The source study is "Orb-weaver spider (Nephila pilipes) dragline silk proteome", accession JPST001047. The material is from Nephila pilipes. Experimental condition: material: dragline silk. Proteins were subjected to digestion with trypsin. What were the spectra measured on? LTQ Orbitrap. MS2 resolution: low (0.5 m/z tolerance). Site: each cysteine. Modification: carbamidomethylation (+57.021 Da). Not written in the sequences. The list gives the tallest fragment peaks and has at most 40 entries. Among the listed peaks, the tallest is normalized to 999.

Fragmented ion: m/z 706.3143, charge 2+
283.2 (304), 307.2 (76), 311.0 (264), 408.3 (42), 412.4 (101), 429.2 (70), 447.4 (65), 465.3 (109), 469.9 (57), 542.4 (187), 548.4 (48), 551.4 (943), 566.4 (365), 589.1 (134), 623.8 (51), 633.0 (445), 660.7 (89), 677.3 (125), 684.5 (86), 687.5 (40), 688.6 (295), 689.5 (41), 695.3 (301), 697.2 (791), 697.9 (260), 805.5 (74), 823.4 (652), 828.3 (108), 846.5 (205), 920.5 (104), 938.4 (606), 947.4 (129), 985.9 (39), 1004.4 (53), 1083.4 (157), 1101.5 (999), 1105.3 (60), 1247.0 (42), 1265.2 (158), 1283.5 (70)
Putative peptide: FYYDKETGTCK
Probability: 0.99
Modified residues: only the fixed ones
Molecular formula: C63H90N14O21S
Theoretical neutral mass: 1410.6126 Da
Mass error: +1.0 ppm
Explained intensity: 86%
Cleavages seen: 9 of 10
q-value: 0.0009
Protein match: Kunitz-type serine protease inhibitor A (NCL1_58485, A0A8X6TP97)
Labelled peaks: 307.2 is y2, 408.3 is y3, 465.3 is y4, 566.4 is y5, 695.3 is y6, 823.4 is y7, 412.4 is y7^2, 938.4 is y8, 469.9 is y8^2, 1101.5 is y9, 551.4 is y9^2, 633.0 is y10^2, 311.0 is b2, 589.1 is b4, 846.5 is b6, 947.4 is b7, 1004.4 is b8, 1105.3 is b9, 447.4 is y4-H2O, 548.4 is y5-H2O, 677.3 is y6-H2O, 805.5 is y7-H2O, 920.5 is y8-H2O, 1083.4 is y9-H2O, 542.4 is y9-H2O^2, 623.8 is y10-H2O^2, 828.3 is b6-H2O, 283.2 is a2, 697.2 is prec-H2O^2